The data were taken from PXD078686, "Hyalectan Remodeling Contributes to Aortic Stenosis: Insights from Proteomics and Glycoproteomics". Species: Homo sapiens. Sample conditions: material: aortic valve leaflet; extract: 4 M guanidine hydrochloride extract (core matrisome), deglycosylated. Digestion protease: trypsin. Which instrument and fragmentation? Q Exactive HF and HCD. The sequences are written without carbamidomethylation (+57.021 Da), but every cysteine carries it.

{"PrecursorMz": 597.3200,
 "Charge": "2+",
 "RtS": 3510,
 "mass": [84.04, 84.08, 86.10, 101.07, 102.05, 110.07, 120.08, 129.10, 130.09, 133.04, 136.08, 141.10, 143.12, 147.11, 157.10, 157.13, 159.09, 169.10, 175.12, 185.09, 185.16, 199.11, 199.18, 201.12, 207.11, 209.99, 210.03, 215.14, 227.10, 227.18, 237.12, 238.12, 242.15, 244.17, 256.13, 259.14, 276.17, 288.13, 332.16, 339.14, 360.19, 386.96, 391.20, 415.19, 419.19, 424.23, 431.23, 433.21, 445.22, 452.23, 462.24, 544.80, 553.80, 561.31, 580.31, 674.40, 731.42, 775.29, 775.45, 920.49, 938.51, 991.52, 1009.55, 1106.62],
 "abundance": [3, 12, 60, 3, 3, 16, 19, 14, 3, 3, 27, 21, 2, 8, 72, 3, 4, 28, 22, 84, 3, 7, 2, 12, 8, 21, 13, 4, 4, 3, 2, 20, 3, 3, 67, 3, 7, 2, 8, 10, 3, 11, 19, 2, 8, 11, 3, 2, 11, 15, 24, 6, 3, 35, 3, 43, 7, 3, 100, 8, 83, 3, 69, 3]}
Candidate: SPAYTLVWTR
Match confidence: near certain
Close rivals: none close
PTMs: none
Formula: C56H84N14O15
Theoretical neutral mass: 1192.6241 Da
Mass error: +1.2 ppm
Bonds covered: 9 of 9
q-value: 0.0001
Species: Homo sapiens
Observed mass: 1192.625 Da
Order taken from the database: none
Fragment annotation:
775.45 y6
185.09 b2
938.51 y7
157.10 a2
1009.55 y8
256.13 b3
86.10 L/I immonium
674.40 y5
561.31 y4
169.10 int. PA
136.08 Y immonium
462.24 y3
175.12 y1
141.10 int. PA-CO
238.12 b3-H2O
391.20 a4
445.22 y3-NH3
419.19 b4
332.16 int. PAY
276.17 y2
544.80 y9-H2O++
159.09 W immonium
215.14 int. TL
259.14 y2-NH3
553.80 y9++
433.21 int. PAYT
288.13 int. WT